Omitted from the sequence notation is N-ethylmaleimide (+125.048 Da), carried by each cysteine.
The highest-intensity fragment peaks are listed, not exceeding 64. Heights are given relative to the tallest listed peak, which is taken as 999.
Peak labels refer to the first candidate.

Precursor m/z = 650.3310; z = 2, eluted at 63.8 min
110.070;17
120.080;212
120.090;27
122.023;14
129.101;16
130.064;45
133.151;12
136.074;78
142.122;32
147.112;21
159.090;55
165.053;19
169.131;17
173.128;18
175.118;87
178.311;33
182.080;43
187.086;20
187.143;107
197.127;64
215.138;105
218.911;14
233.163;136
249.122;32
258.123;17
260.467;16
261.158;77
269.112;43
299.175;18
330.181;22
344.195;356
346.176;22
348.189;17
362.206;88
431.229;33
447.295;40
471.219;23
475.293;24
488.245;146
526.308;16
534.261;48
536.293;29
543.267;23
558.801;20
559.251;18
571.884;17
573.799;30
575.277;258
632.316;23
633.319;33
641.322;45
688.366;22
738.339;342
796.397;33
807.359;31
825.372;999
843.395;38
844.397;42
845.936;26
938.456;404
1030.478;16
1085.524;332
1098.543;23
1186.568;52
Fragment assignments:
- 120.080: immonium F
- 136.074: immonium Y
- 175.118: y1
- 187.143: a2
- 197.127: b2-H2O
- 215.138: b2
- 233.163: int. FL-CO
- 249.122: int. TF
- 261.158: int. FL
- 330.181: int. FLS-H2O
- 344.195: b3-H2O
- 348.189: int. FLS
- 362.206: b3
- 447.295: a4
- 471.219: y4-NH3
- 475.293: b4
- 488.245: y4
- 534.261: y9-H2O 2+
- 543.267: y9 2+
- 575.277: y5
- 641.322: p-H2O 2+
- 738.339: y6
- 807.359: y7-H2O
- 825.372: y7
- 938.456: y8
- 1085.524: y9
- 1186.568: y10
Assignment: LTFLSYSPTDR
Estimated probability: 99%
PTMs: none
Calculated mass: 1298.6507 Da
Matched intensity: 82%
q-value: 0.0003
Neutral mass: 1298.647 Da
Order taken from the database: P8-D10

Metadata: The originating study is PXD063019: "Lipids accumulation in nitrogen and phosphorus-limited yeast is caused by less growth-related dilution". Organisms in this study: Yarrowia lipolytica and Rhodotorula toruloides. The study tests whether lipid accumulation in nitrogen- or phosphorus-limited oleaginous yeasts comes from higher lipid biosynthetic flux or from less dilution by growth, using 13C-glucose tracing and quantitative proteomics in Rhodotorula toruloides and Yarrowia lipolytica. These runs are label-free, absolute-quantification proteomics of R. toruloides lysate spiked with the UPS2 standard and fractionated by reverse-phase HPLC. Experimental condition: strain: IFO0880; material: cells; method: label-free data-dependent acquisition, Orbitrap Fusion Lumos. Digestion of the proteins employed trypsin. Fragmentation used: HCD.